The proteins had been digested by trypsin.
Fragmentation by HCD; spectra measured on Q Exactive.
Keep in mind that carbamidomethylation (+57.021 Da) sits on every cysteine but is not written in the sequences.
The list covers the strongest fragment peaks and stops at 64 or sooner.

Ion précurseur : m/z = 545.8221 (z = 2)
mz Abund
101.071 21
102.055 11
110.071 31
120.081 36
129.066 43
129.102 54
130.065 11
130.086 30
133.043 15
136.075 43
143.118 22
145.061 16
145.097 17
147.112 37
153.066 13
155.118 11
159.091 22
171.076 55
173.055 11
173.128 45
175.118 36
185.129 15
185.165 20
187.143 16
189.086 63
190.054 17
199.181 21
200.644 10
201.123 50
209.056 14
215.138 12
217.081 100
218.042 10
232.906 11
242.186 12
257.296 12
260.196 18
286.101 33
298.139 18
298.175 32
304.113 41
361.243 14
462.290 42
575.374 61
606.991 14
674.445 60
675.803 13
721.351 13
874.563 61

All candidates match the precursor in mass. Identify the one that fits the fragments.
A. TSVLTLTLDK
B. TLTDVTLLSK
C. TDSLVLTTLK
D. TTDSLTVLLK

Choice C, TDSLVLTTLK. b and y ions matched to peaks: 2 for A, 2 for B, 9 for C and 2 for D.

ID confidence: firm
Fragment annotation:
mz,ion
129.102,y1-H2O
130.086,y1-NH3
147.112,y1
173.128,internal SL-CO
187.143,internal LT-CO
189.086,a2
201.123,internal SL
215.138,internal LT
217.081,b2
242.186,y2-H2O
260.196,y2
286.101,b3-H2O
304.113,b3
361.243,y3
462.290,y4
575.374,y5
674.445,y6
874.563,y8